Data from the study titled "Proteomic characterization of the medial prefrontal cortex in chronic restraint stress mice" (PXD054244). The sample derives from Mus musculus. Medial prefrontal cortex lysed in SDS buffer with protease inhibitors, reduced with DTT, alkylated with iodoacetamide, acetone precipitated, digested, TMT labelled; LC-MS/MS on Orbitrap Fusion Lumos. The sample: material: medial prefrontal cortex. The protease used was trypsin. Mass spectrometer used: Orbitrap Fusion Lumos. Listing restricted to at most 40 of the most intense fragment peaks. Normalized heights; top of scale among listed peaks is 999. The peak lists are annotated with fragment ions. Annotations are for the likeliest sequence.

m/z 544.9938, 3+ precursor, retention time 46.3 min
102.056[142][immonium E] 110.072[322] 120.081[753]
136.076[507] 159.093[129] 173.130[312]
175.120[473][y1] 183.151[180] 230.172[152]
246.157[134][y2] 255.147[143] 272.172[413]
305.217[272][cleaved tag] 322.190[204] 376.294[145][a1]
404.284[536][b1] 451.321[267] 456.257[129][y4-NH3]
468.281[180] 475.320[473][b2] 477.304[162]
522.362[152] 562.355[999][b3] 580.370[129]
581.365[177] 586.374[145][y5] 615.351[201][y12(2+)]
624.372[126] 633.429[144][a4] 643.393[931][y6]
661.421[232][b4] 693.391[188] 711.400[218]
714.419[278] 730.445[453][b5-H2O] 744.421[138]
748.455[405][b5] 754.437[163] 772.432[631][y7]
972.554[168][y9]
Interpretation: (tmtpro)-VASVSLEGLNLAR
Conf.: 99%
Mods: a TMTpro tag on the N-terminus | Theoretical neutral mass: 1631.9531 Da | Precursor mass error: +4.0 ppm | Matched intensity: 56% | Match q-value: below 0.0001 | Protein match: Liprin-alpha-2 (Ppfia2, Q8BSS9) | Observed mass: 1631.960 Da | Order taken from the database: L9-L11